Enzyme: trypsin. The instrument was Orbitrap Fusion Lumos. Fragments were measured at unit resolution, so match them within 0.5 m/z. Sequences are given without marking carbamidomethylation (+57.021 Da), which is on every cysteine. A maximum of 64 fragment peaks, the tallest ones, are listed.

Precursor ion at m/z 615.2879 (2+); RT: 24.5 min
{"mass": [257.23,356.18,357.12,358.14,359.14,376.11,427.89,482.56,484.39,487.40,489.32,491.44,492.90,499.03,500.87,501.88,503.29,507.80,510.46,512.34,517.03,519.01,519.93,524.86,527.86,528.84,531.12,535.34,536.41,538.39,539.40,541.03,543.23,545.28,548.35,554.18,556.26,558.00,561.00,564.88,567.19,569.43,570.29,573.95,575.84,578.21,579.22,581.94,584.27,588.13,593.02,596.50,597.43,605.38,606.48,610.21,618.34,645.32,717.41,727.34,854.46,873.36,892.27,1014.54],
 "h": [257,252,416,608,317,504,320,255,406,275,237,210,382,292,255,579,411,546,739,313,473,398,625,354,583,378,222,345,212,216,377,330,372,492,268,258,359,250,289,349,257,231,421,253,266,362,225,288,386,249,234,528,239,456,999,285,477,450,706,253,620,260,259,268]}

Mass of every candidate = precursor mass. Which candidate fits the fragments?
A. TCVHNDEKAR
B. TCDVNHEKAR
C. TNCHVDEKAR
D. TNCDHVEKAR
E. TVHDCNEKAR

C

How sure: near certain, 99%
Fragment annotation:
* 606.48 = p-H2O^2+
* 717.41 = y(6)
* 854.46 = y(7)
* 358.14 = b(3)-H2O
* 507.80 = y(8)^2+
* 376.11 = b(3)
* 618.34 = y(5)
* 503.29 = y(4)
* 564.88 = y(9)^2+
* 427.89 = y(7)^2+
* 1014.54 = y(8)
* 727.34 = b(6)
* 356.18 = y(3)-H2O